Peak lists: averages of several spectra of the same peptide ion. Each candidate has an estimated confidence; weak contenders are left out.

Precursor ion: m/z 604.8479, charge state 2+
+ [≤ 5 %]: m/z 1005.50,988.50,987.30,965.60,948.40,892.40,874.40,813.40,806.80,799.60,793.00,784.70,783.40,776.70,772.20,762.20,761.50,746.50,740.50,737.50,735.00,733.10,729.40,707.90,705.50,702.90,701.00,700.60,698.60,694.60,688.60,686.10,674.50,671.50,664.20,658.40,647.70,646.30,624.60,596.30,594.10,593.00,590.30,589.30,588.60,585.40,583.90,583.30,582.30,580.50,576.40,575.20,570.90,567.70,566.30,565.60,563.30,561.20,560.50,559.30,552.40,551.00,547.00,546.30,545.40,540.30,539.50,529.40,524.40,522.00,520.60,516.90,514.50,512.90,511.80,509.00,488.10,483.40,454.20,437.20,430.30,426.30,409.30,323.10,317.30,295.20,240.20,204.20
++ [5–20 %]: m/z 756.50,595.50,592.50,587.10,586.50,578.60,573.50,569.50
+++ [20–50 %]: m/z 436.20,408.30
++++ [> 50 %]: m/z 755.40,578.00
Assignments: 545.40 [y5], 755.40 [y7 +PL], 965.60 [y9 +PI], 483.40 [y9²⁺], 511.80 [y10²⁺ +G], 454.20 [b5], 323.10 [b4-H2O], 436.20 [b5-H2O], 761.50 [b8-H2O], 874.40 [b9-H2O], 595.50 [precursor-H2O²⁺], 437.20 [b5-H2O M+1], 756.50 [y7 M+1]
Candidate: EGGPIPLDILGK - 99%
Modified residues: none
Chemical formula: C55H93N13O17
Monoisotopic mass: 1207.6812 Da
Intensity explained: 39%
Cleavages seen: 4 of 11
From protein: Protein kinase byr1 (byr1, P10506)
Protein positions: 153-164
Organism: Schizosaccharomyces pombe

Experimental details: Taxon: Schizosaccharomyces pombe. Method used for fragmentation: CID. Low-resolution MS/MS; allow 0.5 m/z on fragment masses.